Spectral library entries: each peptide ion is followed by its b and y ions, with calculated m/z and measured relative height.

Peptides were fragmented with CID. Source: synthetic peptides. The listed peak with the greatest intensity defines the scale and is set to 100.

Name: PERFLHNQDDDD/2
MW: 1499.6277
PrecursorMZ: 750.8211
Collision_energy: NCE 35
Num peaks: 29
227.103 1 b2
249.072 1 y2
364.099 1 y3
383.204 5 b3
390.711 2 b6²⁺
447.733 8 b7²⁺
479.126 1 y4
486.189 1 y8²⁺
511.762 16 b8²⁺
530.272 6 b4
569.275 35 b9²⁺
607.184 5 y5
626.789 34 b10²⁺
637.773 9 y10²⁺
643.356 36 b5
684.302 100 b11²⁺
702.295 7 y11²⁺
721.227 18 y6
780.415 49 b6
858.286 28 y7
894.458 18 b7
971.370 4 y8
1022.517 7 b8
1118.438 5 y9
1137.544 3 b9
1252.571 1 b10
1274.540 2 y10
1367.597 1 b11
1403.582 1 y11

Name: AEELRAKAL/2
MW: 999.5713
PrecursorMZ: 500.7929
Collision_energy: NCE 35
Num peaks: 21
201.087 17 b2
203.139 11 y2
300.161 1 b5²⁺
330.130 8 b3
331.234 4 y3
335.680 2 b6²⁺
336.232 5 y6²⁺
399.727 15 b7²⁺
400.753 31 y7²⁺
402.271 4 y4
435.246 100 b8²⁺
443.214 3 b4
465.274 10 y8²⁺
558.372 9 y5
599.315 14 b5
670.352 9 b6
671.456 17 y6
798.447 39 b7
800.499 23 y7
869.484 2 b8
929.541 1 y8

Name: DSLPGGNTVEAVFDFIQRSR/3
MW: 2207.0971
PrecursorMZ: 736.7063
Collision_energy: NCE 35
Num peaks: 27
262.151 2 y2
316.150 100 b3
330.201 1 y5²⁺
403.735 17 y6²⁺
413.203 16 b4
461.249 2 y7²⁺
470.225 7 b5
527.246 2 b6
584.317 5 y9²⁺
641.289 4 b7
659.395 8 y5
742.337 1 b8
784.415 20 y13²⁺
806.463 10 y6
841.405 31 b9
841.436 31 y14²⁺
869.947 75 y15²⁺
921.490 1 y7
970.448 1 b10
973.984 2 b18²⁺
1017.500 3 b19²⁺
1041.485 4 b11
1068.558 1 y8
1140.553 1 b12
1167.627 1 y9
1238.664 1 y10
1549.717 1 b15

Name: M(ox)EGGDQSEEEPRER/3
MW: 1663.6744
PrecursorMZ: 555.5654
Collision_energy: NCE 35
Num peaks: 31
175.119 1 y1
277.085 5 b2
279.161 5 y4²⁺
304.162 1 y2
334.107 2 b3
343.683 3 y5²⁺
391.128 1 b4
408.204 5 y6²⁺
460.263 1 y3
472.725 4 y7²⁺
506.155 2 b5
516.241 8 y8²⁺
557.315 1 y4
580.271 14 y9²⁺
634.214 1 b6
637.784 6 y10²⁺
666.295 20 y11²⁺
681.267 1 b12²⁺
686.358 2 y5
694.805 100 y12²⁺
721.246 1 b7
745.789 4 b13²⁺
759.327 12 y13²⁺
815.401 1 y6
850.288 1 b8
944.443 1 y7
979.331 1 b9
1031.475 1 y8
1108.374 1 b10
1159.534 1 y9
1361.527 1 b12

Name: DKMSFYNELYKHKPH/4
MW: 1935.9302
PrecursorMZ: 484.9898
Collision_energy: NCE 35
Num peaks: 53
156.077 14 y1
173.433 1 y4³⁺
188.088 1 b3²⁺
191.116 1 y3²⁺
216.131 1 y5³⁺
231.604 5 b4²⁺
244.129 8 b2
253.130 6 y2
259.645 3 y4²⁺
270.485 2 y6³⁺
305.139 2 b5²⁺
308.180 2 y7³⁺
323.693 3 y5²⁺
351.194 4 y8³⁺
375.170 6 b3
381.224 6 y3
389.209 14 y9³⁺
405.224 13 y6²⁺
443.563 30 y10³⁺
443.692 30 b7²⁺
461.767 32 y7²⁺
462.202 44 b4
492.586 4 y11³⁺
508.213 4 b8²⁺
518.283 13 y4
519.578 6 b12³⁺
521.597 7 y12³⁺
526.288 34 y8²⁺
562.277 9 b13³⁺
564.755 5 b9²⁺
565.277 16 y13³⁺
583.309 100 y9²⁺
594.628 7 b14³⁺
609.270 57 b5
646.287 4 b10²⁺
646.378 4 y5
664.841 92 y10²⁺
710.334 1 b11²⁺
738.375 10 y11²⁺
772.333 10 b6
778.864 2 b12²⁺
781.891 5 y12²⁺
809.442 2 y6
842.911 1 b13²⁺
847.411 1 y13²⁺
886.376 2 b7
891.438 1 b14²⁺
911.459 1 y14²⁺
922.526 1 y7
1015.419 1 b8
1051.568 1 y8
1128.503 1 b9
1291.566 1 b10

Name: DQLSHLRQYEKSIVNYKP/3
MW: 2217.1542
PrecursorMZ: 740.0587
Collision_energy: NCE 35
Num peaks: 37
244.093 3 b2
244.166 3 y2
261.140 1 y4²⁺
357.177 1 b3
367.216 1 y6²⁺
407.229 1 y3
444.209 1 b4
474.779 1 y8²⁺
521.272 2 y4
539.301 1 y9²⁺
571.291 4 b9²⁺
581.268 1 b5
620.340 6 y5
620.832 6 y10²⁺
635.812 11 b10²⁺
684.862 4 y11²⁺
694.352 5 b6
699.860 11 b11²⁺
743.376 1 b12²⁺
799.918 2 b13²⁺
819.454 1 y13²⁺
820.456 4 y7
849.452 16 b14²⁺
850.453 6 b7
887.984 2 y14²⁺
906.474 23 b15²⁺
931.500 10 y15²⁺
948.551 3 y8
988.005 100 b16²⁺
988.042 100 y16²⁺
1052.053 60 b17²⁺
1052.071 60 y17²⁺
1077.594 1 y9
1141.575 2 b9
1240.657 1 y10
1270.617 5 b10
1398.712 1 b11